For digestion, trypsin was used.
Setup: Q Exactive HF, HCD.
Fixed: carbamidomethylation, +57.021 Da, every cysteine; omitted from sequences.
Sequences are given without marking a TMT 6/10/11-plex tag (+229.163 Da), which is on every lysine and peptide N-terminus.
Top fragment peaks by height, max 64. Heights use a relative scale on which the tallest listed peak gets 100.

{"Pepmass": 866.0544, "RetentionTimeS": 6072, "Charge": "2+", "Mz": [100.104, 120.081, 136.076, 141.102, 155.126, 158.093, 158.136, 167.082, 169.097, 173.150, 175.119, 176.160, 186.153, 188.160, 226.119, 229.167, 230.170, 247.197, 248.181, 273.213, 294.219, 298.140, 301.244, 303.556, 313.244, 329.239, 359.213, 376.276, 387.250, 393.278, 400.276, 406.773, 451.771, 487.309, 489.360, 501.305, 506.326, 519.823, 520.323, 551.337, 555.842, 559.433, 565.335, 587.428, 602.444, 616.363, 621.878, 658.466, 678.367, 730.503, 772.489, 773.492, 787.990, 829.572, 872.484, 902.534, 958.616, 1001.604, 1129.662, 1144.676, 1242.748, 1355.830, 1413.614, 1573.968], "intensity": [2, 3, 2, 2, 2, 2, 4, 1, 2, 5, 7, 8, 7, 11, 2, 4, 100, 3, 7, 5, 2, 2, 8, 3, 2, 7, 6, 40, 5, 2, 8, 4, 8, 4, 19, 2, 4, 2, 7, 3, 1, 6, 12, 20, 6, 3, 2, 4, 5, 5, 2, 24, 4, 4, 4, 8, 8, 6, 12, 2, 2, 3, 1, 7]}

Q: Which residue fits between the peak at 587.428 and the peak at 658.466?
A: The gap is 71.038, which matches alanine (A), residue mass 71.037.

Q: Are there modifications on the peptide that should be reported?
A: Nope.

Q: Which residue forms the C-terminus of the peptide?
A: K, lysine.

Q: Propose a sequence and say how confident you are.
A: KADEVQILK 99%

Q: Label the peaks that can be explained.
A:
  230.170 whole tag
  376.276 y1
  406.773 y5-NH3²⁺
  451.771 b4²⁺
  489.360 y2
  501.305 b5²⁺
  559.433 a1
  565.335 b6²⁺
  587.428 b1
  602.444 y3
  621.878 b7²⁺
  658.466 b2
  730.503 y4
  773.492 b3
  829.572 y5
  902.534 b4
  958.616 y6
  1001.604 b5
  1129.662 b6
  1144.676 y8
  1242.748 b7
  1355.830 b8